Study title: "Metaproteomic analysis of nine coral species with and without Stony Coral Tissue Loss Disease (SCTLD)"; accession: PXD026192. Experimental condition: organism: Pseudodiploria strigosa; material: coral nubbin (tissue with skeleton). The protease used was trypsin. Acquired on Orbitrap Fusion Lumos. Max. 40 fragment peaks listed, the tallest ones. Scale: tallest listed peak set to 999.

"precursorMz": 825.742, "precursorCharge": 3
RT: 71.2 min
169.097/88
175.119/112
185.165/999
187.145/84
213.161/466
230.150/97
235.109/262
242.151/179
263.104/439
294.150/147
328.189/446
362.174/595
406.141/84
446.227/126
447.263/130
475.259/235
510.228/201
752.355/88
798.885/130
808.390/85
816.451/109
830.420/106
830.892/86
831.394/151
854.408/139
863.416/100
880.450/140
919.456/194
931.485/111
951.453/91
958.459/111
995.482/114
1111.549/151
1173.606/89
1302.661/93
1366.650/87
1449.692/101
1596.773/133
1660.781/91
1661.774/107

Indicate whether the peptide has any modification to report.
Yes, it is modified: oxidation on M9 and oxidation on M19.

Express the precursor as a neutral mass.
It is 2474.204 Da, since (m/z − 1.00728) × 3 gives that value.

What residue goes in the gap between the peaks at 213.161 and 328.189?
Peak-to-peak difference 115.028; matches aspartate (D), residue mass 115.027.

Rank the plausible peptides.
LVDFVIQFM[Oxidation]EEIDKEISEM[Oxidation]K - 99%

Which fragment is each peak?
y2 294.150 | y4 510.228 | y6 752.355 | y7 880.450 | y8 995.482 | y11 1366.650 | y15++ 951.453 | b2 213.161 | b3 328.189 | b4 475.259 | y2-CH4SO 230.150 | y4-CH4SO 446.227 | y7-CH4SO 816.451 | y7-NH3 863.416 | y8-CH4SO 931.485 | y10-CH4SO 1173.606 | y12-CH4SO 1449.692 | y15-CH4SO++ 919.456 | a2 185.165 | a4 447.263 | internal-DF-CO 235.109 | internal-IQ 242.151 | internal-DF 263.104 | internal-VDF 362.174